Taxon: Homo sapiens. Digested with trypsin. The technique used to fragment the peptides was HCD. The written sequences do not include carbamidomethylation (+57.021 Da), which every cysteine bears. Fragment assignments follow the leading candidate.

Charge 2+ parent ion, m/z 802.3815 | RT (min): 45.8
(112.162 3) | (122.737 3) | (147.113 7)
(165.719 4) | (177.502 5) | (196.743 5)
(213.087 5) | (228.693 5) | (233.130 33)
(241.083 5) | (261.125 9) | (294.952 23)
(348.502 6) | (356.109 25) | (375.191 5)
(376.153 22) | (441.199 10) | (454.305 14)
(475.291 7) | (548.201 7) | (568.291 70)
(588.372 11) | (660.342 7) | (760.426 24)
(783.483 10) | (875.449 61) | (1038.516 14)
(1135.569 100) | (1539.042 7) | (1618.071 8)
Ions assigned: 147.113 is y1 +K | 475.291 is y4 +SQI | 588.372 is y5 +L | 760.426 is y7 +GD | 875.449 is y8 +D | 1038.516 is y9 +Y | 1135.569 is y10 +P | 568.291 is y10++ | 241.083 is b2 +[-17.0265]-QE | 356.109 is b3 +D | 213.087 is a2 | 233.130 is int(PY-CO) | 261.125 is int(PY) | 376.153 is int(PYD) | 548.201 is int(PYDGD)
Match: [-17.0265]-QEDLPYDGDLSQIK (99%)
Molecular formula: C70H106N16O27 | Precursor mass error: +4.4 ppm | Share of listed intensity explained: 78% | Bond coverage: 9 of 13 | Organism: Homo sapiens | Observed mass: 1602.748 Da